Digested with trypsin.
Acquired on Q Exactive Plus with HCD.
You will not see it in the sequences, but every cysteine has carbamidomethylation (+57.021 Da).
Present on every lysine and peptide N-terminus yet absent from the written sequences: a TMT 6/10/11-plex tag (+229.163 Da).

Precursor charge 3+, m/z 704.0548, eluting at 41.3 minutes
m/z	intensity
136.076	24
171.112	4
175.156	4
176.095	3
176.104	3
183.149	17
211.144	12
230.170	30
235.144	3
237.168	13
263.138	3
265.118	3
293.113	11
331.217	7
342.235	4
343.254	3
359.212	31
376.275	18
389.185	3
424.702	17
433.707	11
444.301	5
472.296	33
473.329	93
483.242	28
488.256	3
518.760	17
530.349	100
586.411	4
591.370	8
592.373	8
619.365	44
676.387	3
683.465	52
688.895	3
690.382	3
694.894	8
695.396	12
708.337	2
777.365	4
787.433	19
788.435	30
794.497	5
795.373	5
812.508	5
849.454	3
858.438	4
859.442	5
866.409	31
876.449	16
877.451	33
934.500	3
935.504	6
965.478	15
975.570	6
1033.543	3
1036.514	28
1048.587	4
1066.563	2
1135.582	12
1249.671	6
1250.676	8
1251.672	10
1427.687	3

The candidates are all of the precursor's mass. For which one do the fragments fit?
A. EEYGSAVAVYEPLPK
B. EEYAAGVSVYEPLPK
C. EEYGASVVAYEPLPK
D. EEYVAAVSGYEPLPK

Result: A, EEYGSAVAVYEPLPK.

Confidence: secure
Explained peaks: 473.329 (y2) | 683.465 (y4) | 866.409 (b6) | 359.212 (b1) | 230.170 (tag ion) | 1036.514 (b8) | 136.076 (immonium Y) | 376.275 (y1) | 965.478 (b7) | 237.168 (y2 2+) | 1135.582 (b9) | 331.217 (a1) | 975.570 (y6) | 794.497 (y5-H2O) | 812.508 (y5) | 795.373 (b5) | 777.365 (b5-H2O) | 342.235 (y4 2+) | 586.411 (y3) | 1427.687 (b11) | 488.256 (b2) | 708.337 (b4)